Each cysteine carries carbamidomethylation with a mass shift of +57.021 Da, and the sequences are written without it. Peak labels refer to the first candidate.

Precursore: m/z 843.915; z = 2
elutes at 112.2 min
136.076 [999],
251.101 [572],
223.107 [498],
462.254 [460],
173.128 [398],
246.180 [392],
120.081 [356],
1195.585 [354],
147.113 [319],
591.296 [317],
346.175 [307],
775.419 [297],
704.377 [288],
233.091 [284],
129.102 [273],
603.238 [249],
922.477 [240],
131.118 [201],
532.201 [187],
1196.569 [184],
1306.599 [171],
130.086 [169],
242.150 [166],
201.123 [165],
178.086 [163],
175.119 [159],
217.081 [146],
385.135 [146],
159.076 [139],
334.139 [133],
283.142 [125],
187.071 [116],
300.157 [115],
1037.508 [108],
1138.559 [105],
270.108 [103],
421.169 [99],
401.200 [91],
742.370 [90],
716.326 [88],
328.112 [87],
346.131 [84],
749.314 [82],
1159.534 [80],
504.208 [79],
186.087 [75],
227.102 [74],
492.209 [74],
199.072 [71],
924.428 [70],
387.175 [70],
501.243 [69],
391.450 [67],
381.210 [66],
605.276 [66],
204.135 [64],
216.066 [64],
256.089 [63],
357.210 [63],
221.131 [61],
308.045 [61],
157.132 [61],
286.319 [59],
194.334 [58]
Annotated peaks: 147.113 [y1]; 246.180 [y2]; 462.254 [y4]; 591.296 [y5]; 704.377 [y6]; 775.419 [y7]; 922.477 [y8]; 1037.508 [y9]; 1138.559 [y10]; 1195.585 [y11]; 251.101 [b2]; 129.102 [y1-H2O]; 130.086 [y1-NH3]; 357.210 [y3-H2O]; 1306.599 [y12-NH3]; 233.091 [b2-H2O]; 346.175 [b3-H2O]; 223.107 [a2]; 159.076 [GT internal]; 173.128 [SI-CO internal]; 186.087 [QG internal]; 199.072 [TD-H2O internal]; 201.123 [SI internal]; 217.081 [TD internal]; 242.150 [IQ internal]; 334.139 [DFA internal]; 401.200 [ALES internal]; 421.169 [GTDF internal]; 120.081 [immonium F]; 136.076 [immonium Y]
Suggested sequence: YSIQGTDFALESEVK
Assignment confidence: 0.99
Alternative assignments: none in contention
Explained intensity: 70%
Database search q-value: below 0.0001
From protein: Periplasmic chaperone PpiD (ppiD, B4EU57)
Protein positions: 167-181

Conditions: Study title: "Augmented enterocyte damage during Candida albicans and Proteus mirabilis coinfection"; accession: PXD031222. The study's record names Candida albicans and Proteus mirabilis HI4320. The sample: strain: HI4320; medium: KBM cell culture medium; treatment: none (unconditioned medium); time: 5 h. The peptides result from digestion with trypsin. Mass spectrometer: Q Exactive HF.